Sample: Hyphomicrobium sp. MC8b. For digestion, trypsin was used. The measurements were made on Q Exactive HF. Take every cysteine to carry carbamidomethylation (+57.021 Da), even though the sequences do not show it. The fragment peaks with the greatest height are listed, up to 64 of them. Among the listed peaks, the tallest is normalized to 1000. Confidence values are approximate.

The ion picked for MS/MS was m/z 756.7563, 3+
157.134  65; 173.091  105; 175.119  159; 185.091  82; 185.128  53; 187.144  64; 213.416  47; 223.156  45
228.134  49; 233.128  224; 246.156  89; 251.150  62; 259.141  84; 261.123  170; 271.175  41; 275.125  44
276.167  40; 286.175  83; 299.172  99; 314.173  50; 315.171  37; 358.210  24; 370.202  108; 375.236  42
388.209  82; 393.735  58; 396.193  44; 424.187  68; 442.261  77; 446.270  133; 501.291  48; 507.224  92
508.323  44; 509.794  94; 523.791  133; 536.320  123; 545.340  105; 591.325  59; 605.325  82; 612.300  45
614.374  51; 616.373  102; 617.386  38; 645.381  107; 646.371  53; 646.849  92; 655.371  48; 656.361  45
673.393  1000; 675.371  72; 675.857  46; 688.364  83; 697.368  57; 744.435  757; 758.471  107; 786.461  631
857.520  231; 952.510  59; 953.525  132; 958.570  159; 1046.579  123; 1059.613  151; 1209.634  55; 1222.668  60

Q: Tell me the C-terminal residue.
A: Arginine, R.

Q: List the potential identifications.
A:
#1 TALLHHIPYYTTLAGAVAVTR [99%]

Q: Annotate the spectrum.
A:
m/z 157.134: internal AL-CO
m/z 173.091: b2
m/z 175.119: y1
m/z 185.128: internal AL
m/z 223.156: internal LH-CO
m/z 228.134: internal GAV
m/z 233.128: internal PY-CO
m/z 251.150: internal LH
m/z 259.141: y2-NH3
m/z 261.123: internal PY
m/z 275.125: internal HH
m/z 276.167: y2
m/z 286.175: b3
m/z 299.172: internal AGAV
m/z 358.210: y3-NH3
m/z 375.236: y3
m/z 388.209: internal LHH
m/z 393.735: b7^2
m/z 424.187: internal PYY
m/z 442.261: b8^2
m/z 446.270: y4
m/z 501.291: internal LLHH
m/z 508.323: a5
m/z 523.791: b9^2
m/z 536.320: b5
m/z 545.340: y5
m/z 605.325: b10^2
m/z 616.373: y6
m/z 646.849: b11-H2O^2
m/z 655.371: b6-H2O
m/z 656.361: y7-NH3
m/z 673.393: y7
m/z 697.368: b12-H2O^2
m/z 744.435: y8
m/z 758.471: a7
m/z 786.461: b7
m/z 857.520: y9
m/z 958.570: y10
m/z 1046.579: b9
m/z 1059.613: y11
m/z 1209.634: b10
m/z 1222.668: y12

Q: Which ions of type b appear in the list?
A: b2, b3, b5, b7, b8, b9 and b10.